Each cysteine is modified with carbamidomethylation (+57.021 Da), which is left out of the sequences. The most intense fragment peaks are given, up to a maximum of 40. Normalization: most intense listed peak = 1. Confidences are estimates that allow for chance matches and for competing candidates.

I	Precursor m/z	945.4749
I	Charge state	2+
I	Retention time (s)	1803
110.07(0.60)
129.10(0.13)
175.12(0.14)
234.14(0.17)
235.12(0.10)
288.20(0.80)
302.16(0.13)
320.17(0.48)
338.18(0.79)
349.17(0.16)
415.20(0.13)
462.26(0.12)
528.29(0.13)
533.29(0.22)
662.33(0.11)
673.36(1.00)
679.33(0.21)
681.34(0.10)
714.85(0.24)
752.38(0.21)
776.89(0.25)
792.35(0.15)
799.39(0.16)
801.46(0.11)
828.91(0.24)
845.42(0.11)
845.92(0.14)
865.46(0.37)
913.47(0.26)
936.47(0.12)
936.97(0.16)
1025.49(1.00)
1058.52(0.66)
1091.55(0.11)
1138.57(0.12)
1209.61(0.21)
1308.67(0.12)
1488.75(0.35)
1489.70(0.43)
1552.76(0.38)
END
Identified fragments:
mz,ion
234.14,y2
349.17,y3
462.26,y4
533.29,y5
662.33,y6
799.39,y7
1025.49,y9
1138.57,y10
1209.61,y11
1308.67,y12
1552.76,y14
776.89,y14^2
845.42,y15^2
338.18,b3
681.34,b6
752.38,b7
865.46,b8
1091.55,b10
679.33,b12^2
714.85,b13^2
828.91,b15^2
129.10,y1-18
320.17,b3-18
801.46,b8-64
913.47,precursor-64^2
936.47,precursor-18^2
936.97,precursor-17^2
235.12,HP internal
415.20,PM[Oxidation]VA internal
528.29,PM[Oxidation]VAI internal
110.07,immonium H
845.92,y15^2 iso1
Call: LSHPM[Oxidation]VAIPEHEALDSK, probability 0.99
Chemical formula: C82H132N22O27S
Bond coverage: 12 of 16
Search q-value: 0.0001
Source protein: Muscular LMNA-interacting protein (MLIP, Q5VWP3)
Precursor neutral mass: 1888.935 Da
Stretches of unproven order: L1-S2, P4-M5, P9-E10, S16-K17

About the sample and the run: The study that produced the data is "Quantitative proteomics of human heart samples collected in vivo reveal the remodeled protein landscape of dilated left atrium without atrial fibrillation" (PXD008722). Organism: Homo sapiens. Recorded for this sample: material: right atrium biopsy; clinical group: mitral valve regurgitation; fraction: 12. Enzymatic digestion was performed using trypsin. Acquired on Q Exactive with HCD.